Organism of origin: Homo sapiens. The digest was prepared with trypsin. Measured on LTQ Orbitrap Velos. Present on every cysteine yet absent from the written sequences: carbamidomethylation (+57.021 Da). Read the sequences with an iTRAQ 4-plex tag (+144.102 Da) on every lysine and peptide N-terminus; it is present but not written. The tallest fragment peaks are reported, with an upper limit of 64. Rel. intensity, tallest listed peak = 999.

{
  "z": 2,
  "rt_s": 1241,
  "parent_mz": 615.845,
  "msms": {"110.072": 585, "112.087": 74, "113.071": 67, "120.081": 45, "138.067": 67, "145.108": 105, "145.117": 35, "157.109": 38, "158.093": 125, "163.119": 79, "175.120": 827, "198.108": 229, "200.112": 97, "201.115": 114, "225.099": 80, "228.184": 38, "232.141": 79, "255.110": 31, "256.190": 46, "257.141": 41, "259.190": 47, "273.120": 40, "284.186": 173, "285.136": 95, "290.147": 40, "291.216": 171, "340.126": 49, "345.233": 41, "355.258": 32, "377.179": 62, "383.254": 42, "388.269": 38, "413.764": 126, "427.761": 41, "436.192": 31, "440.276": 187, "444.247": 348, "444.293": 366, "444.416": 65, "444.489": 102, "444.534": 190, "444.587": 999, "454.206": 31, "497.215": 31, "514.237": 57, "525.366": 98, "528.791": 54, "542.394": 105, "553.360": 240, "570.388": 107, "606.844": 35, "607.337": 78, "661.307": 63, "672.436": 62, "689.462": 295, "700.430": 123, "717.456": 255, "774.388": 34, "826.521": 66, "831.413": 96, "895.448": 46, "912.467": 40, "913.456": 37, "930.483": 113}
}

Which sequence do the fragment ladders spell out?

Precursor neutral mass is 1229.675 Da (m/z 615.845, charge state 2+).

The y series is read from the C-terminus and starts from water plus a proton (19.018):
y1 175.120: +156.102 = R
y2 290.147: +115.027 = D
y3 377.179: +87.032 = S
y4 514.237: +137.058 = H
y5 661.307: +147.070 = F
y6 774.388: +113.081 = L/I
y7 831.413: +57.025 = G
y8 930.483: +99.070 = V
The gap from the last y ion to the whole peptide (MH+) is 300.20, which corresponds to R with the terminal +144.10

b series, read from the N-terminus, starting from a proton (1.007):
b 570.388: +569.381 = a gap that this step does not resolve
b 717.456: +147.068 = F

So the match is RVGLFHSDR, and its mass works out to 1229.675 Da. The ladders do not distinguish L from I.

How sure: 0.99
Fragment annotation: 110.07 immonium H; 112.09 immonium R-NH3; 120.08 immonium F; 145.11 intact tag; 157.11 y1-H2O; 158.09 y1-NH3; 175.12 y1; 225.10 internal-HS; 257.14 internal-FH-CO; 273.12 y2-NH3; 285.14 internal-FH; 290.15 y2; 340.13 internal-HSD; 377.18 y3; 383.25 b2-NH3; 427.76 b6^2+; 440.28 b3-NH3; 497.22 y4-NH3; 514.24 y4; 528.79 b8^2+; 542.39 a4; 553.36 b4-NH3; 570.39 b4; 606.84 p-H2O^2+; 607.34 p-NH3^2+; 661.31 y5; 689.46 a5; 700.43 b5-NH3; 717.46 b5; 774.39 y6; 831.41 y7; 912.47 y8-H2O; 913.46 y8-NH3; 930.48 y8